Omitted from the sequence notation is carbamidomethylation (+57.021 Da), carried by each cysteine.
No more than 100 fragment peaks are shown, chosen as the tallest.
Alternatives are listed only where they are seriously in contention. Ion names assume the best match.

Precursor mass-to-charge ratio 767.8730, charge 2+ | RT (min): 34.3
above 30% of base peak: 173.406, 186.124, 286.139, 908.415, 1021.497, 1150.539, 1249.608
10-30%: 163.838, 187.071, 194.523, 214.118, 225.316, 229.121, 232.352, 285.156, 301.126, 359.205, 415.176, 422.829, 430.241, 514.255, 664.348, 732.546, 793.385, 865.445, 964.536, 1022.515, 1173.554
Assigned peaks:
  359.205 y3 +PSR
  430.241 y4 +A
  664.348 y6 +SF
  793.385 y7 +E
  908.415 y8 +D
  1021.497 y9 +I
  1150.539 y10 +E
  1249.608 y11 +V
  187.071 b2 +DA
  286.139 b3 +V
  514.255 b5 +VE
Top hit: DAVVEIDESFAPSR
Conf.: firm
PTMs: none
Elemental formula: C66H103N17O25
Monoisotopic mass: 1533.7311 Da
Mass error: +0.2 ppm
Matched intensity: 60%
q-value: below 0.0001
Protein: Chromosome partition protein Smc (smc3, A0A0D8FR47)
Location: 768-781
Order not fixed by the main ion series: D1-A2, S9-F10, P12-R14

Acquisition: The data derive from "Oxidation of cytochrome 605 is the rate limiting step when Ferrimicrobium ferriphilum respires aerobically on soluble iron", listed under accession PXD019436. Origin (species): Ferrimicrobium acidiphilum DSM 19497. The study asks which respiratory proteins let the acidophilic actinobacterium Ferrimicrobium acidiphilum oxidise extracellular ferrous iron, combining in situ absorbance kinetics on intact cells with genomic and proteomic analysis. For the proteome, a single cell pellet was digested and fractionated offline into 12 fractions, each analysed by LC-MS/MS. Sample details: strain: DSM 19497; material: cells. The proteins underwent trypsin digestion. MS/MS on Orbitrap Fusion, fragmentation by HCD.